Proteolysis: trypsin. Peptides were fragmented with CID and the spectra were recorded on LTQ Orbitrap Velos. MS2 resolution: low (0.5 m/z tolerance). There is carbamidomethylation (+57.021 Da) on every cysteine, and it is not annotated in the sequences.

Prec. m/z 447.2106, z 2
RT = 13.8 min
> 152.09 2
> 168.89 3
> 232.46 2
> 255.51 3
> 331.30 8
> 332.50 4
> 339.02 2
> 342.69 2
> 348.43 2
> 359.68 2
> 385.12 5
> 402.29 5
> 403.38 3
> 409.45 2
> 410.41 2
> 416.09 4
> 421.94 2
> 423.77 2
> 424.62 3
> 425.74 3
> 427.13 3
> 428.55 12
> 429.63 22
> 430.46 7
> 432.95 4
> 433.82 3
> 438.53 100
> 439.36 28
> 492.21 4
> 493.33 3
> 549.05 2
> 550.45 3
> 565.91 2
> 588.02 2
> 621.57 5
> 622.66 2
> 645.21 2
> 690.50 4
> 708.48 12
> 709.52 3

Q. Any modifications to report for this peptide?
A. Yes, as follows: oxidation on M5.

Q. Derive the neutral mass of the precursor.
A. (m/z − 1.00728) × 2 = 892.407 Da.

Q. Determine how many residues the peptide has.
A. The peptide is 8 residues long.

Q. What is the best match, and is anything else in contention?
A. ANSEM[+15.9949]LGR
Chance of being right: 0.99
Alternative assignments: -

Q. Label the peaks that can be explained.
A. [(385.12, "b4-17"), (402.29, "b4"), (438.53, "parent-18^2+"), (690.50, "y6-18"), (708.48, "y6"), (709.52, "y6 iso1")]

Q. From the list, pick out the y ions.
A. y6.

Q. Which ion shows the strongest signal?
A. Ion parent-18^2+ is the peak at m/z 438.53: the whole peptide after loss of water.

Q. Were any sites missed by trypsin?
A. There are none.